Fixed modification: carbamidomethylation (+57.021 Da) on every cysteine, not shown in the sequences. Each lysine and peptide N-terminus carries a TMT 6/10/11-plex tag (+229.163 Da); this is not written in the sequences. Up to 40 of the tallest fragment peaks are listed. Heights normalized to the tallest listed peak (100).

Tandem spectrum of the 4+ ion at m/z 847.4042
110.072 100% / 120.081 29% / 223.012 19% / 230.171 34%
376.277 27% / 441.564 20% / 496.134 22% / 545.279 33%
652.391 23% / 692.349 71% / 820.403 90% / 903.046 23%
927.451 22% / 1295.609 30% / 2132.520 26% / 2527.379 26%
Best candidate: EEGFQPGGGSLHSIMTPHGPDVDCFEK
Conf.: 90%
Chemical formula: C142[13C]8H226N36[15N]2O47S2
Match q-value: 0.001
Taxon: Danio rerio
Labelled peaks:
| m/z | ion |
|---|---|
| 110.072 | immonium H |
| 820.403 | b5 |
| 692.349 | b4 |
| 230.171 | intact tag |
| 545.279 | b3 |
| 1295.609 | y9 |
| 120.081 | immonium F |
| 376.277 | y1 |
| 652.391 | y3 |
| 927.451 | y5 |

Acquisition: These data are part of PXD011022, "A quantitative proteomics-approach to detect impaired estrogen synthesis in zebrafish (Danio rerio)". Sampled organism(s): Danio rerio. Sample conditions: material: liver; time: 21 days exposure. enzyme=trypsin. Tandem mass spectra were obtained on Q Exactive.